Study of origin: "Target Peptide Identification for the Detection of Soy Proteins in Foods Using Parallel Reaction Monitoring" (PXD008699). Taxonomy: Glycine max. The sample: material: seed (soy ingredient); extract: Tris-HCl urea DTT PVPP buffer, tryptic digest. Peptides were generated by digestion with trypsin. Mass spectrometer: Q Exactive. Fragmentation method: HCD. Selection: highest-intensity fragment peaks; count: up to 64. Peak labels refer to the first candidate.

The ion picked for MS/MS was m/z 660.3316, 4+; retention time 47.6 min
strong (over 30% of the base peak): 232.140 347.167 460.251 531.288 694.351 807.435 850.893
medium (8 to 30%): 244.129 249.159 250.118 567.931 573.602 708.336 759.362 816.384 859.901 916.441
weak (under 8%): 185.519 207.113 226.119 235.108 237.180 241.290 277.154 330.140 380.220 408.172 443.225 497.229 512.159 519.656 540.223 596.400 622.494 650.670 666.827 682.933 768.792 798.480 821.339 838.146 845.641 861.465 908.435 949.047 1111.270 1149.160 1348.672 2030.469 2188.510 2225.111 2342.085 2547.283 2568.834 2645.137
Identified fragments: 232.140: y2, 347.167: y3, 460.251: y4, 531.288: y5, 694.351: y6, 807.435: y7, 244.129: b2, 708.336: b6, 666.827: b11 2+, 759.362: b13 2+, 816.384: b14 2+, 859.901: b15 2+, 573.602: b15 3+, 916.441: b16 2+, 330.140: y3-NH3, 443.225: y4-NH3, 226.119: b2-H2O, 850.893: b15-H2O 2+, 207.113: internal-YA-CO, 235.108: internal-YA, 249.159: internal-IY-CO, 277.154: internal-IY
Best candidate: KN[Deamidated]AM[Oxidation]FVPHYNLNANSIIYALN[Deamidated]GR
Confidence: 98%
Lower-ranked matches: none close
Modifications: deamidation on N2, oxidation on M4 and deamidation on N21
Elemental formula: C118H180N32O35S
Calculated mass: 2637.3010 Da
Precursor error: -1.4 ppm
Bond coverage: 12 of 22
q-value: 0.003
Precursor neutral mass: 2637.297 Da
Stretches of unproven order: K1-N2, A3-V6, P7-L11, N12-A13, G22-R23